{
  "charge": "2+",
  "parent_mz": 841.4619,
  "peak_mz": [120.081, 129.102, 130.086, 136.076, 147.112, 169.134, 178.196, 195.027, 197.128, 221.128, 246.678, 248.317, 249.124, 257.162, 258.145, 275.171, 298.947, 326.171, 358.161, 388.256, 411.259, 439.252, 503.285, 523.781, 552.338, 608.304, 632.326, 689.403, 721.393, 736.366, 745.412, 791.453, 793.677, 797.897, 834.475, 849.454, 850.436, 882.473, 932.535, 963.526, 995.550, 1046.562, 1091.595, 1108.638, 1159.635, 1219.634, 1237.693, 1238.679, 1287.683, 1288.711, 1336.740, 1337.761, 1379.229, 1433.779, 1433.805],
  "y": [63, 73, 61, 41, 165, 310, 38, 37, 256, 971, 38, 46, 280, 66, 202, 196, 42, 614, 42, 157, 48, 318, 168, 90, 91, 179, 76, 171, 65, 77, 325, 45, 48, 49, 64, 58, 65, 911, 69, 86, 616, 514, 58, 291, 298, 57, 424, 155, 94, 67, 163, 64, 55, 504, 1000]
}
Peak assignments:
y1 +K 147.112
y2 +Q 275.171
y3 +I 388.256
y4 +D 503.285
y5 +E 632.326
y6 +L 745.412
y7 +H 882.473
y8 +L 995.550
y9 +I 1108.638
y10 +E 1237.693
y11 +V 1336.740
y12 +P 1433.805
b2 +TF 249.124
y1-H2O 129.102
y1-NH3 130.086
y2-H2O 257.162
y2-NH3 258.145
y9-NH3 1091.595
a2 221.128
int. PV-CO 169.134
int. PV 197.128
int. PVE 326.171
int. LED 358.161
int. PVEI 439.252
int. PVEIL 552.338
int. PVEILH 689.403
imm. F 120.081
Top hit: TFPVEILHLEDIQK
ID confidence: 99%
Not ruled out: none close
Formula: C78H124N18O23 | Calculated mass: 1680.9087 Da | Share of listed intensity explained: 73% | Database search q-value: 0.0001 | From protein: ATP-dependent RNA helicase DHX30-like (LOC113499703, A0A7E5W767) | Position in protein: 492-505 | Order taken from the database: T1-F2

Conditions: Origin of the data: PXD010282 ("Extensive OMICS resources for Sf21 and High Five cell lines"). Species in the dataset: Spodoptera frugiperda and Trichoplusia ni. Experimental condition: strain: High Five; material: cells; extract: tryptic peptides, high pH reversed-phase prefractionated; method: MaxQuant Andromeda peak list, HCD FTMS. Enzymatic digestion was performed using trypsin. Processing: isotope clusters collapsed and converted to charge 1; other peaks left as measured.